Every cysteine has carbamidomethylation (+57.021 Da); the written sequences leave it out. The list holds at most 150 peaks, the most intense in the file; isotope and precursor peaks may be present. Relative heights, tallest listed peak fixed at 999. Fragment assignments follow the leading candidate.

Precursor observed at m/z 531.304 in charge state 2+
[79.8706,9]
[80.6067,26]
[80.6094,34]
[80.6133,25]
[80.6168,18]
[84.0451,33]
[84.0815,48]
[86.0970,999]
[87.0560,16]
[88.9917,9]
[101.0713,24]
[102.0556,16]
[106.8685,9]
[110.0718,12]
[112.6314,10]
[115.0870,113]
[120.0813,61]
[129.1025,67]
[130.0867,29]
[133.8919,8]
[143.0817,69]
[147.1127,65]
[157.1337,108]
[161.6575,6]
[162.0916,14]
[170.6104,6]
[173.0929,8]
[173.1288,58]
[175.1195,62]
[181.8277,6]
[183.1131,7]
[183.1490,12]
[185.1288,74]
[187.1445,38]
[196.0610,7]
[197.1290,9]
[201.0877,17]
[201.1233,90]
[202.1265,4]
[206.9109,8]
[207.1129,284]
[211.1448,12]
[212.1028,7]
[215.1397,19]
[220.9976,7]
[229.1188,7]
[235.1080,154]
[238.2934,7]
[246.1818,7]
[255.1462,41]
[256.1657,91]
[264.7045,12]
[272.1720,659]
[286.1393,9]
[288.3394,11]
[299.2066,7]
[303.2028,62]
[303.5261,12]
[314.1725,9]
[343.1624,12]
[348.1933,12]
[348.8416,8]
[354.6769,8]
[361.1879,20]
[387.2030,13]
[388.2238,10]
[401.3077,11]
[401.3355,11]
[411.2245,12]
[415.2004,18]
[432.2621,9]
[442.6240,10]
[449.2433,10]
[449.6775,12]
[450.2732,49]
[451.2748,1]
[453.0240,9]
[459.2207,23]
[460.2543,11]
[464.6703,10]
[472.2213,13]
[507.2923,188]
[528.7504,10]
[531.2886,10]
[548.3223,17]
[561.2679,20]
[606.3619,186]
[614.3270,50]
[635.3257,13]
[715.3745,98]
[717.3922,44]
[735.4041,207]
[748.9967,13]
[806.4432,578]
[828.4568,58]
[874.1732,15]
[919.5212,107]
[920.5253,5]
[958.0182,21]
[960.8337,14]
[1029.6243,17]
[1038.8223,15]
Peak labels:
m/z 84.0451: imm E-H2O
m/z 84.0815: imm K-NH3
m/z 86.0970: imm L/I
m/z 102.0556: imm E
m/z 115.0870: a2
m/z 120.0813: imm F
m/z 129.1025: y1-H2O
m/z 130.0867: y1-NH3
m/z 143.0817: b2
m/z 147.1127: y1
m/z 157.1337: internal-AI-CO
m/z 173.0929: internal-AE-CO
m/z 185.1288: internal-AI
m/z 201.0877: internal-AE
m/z 201.1233: internal-EV-CO
m/z 202.1265: internal-EV-CO M+1
m/z 229.1188: internal-EV
m/z 246.1818: y2
m/z 256.1657: b3
m/z 286.1393: internal-EVG
m/z 303.2028: y3
m/z 314.1725: internal-IAE
m/z 361.1879: internal-VGFG
m/z 432.2621: y4-H2O
m/z 450.2732: y4
m/z 451.2748: y4 M+1
m/z 507.2923: y5
m/z 606.3619: y6
m/z 717.3922: y7-H2O
m/z 735.4041: y7
m/z 806.4432: y8
m/z 919.5212: y9
m/z 920.5253: y9 M+1
ID: AAIAEVGFGVK
Assignment confidence: confident
Formula: C49H80N12O14
Matched intensity: 60%
Cleavages seen: 9 of 10
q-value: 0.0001
Protein match: DUF727 domain-containing protein (G4VJX1)
Residues: 33-43
Organism: Schistosoma mansoni
Order not fixed by the main ion series: none
Probably co-isolated: SFLTQVDPR, charge 2, m/z 531.78; its peaks: y1 175.1195, b2 235.1080, y2 272.1720, b3 348.1933, b4 449.2433, y5 614.3270, y6 715.3745, y7 828.4568

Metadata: The sample derives from Schistosoma mansoni. For digestion, trypsin was used.